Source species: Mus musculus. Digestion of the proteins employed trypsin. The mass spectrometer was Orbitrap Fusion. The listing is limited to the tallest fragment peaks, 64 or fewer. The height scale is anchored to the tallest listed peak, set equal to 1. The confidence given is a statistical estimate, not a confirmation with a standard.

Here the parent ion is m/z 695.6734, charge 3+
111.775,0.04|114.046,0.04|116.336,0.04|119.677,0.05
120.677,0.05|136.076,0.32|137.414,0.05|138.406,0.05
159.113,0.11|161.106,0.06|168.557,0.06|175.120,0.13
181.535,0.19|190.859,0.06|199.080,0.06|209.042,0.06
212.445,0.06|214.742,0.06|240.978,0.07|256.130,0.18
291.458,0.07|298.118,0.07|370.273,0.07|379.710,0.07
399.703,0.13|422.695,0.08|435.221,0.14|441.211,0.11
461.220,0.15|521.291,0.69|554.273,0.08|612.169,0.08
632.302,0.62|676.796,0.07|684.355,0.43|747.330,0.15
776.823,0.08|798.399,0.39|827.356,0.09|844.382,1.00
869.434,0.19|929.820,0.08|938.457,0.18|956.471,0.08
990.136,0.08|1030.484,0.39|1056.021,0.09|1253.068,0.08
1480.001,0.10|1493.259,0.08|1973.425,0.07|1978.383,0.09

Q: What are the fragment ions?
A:
175.120 → y1 +R
632.302 → y6
747.330 → y7 +D
844.382 → y8 +P
422.695 → y8++
1030.484 → y10 +SV
521.291 → b2 +[TMTpro]-TD
684.355 → b3 +Y
798.399 → b4 +N
869.434 → b5 +A
956.471 → b6 +S
441.211 → y4-NH3
827.356 → y8-NH3
938.457 → b6-H2O
136.076 → Y immonium

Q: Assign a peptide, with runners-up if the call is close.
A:
1. [TMTpro]-TDYNASVSVPDSSGPER, 99%